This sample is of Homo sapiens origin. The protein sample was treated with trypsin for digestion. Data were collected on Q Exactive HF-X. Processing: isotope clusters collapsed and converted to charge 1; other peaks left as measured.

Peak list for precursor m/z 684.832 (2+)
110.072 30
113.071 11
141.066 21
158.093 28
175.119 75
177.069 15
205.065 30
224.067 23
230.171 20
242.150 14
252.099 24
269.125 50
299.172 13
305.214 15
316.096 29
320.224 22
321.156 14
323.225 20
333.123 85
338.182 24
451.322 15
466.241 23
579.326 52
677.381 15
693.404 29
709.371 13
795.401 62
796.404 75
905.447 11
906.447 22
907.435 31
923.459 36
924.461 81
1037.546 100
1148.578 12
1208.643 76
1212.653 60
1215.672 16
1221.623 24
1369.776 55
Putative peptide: M[+15.9949]GQLQSELQYR (prob. 99%)
Formula: C57H93N17O20S
Monoisotopic mass: 1367.6503 Da
Bond coverage: 9 of 10
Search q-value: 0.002
Neutral mass: 1367.649 Da
Assigned peaks: 141.066 -> b2-CH4SO, 158.093 -> y1-NH3, 175.119 -> y1, 177.069 -> a2, 205.065 -> b2, 269.125 -> b3-CH4SO, 299.172 -> int(GQL), 316.096 -> b3-NH3, 321.156 -> y2-NH3, 333.123 -> b3, 338.182 -> y2, 466.241 -> y3, 579.326 -> y4, 795.401 -> y6, 905.447 -> y7-H2O, 923.459 -> y7, 1221.623 -> y10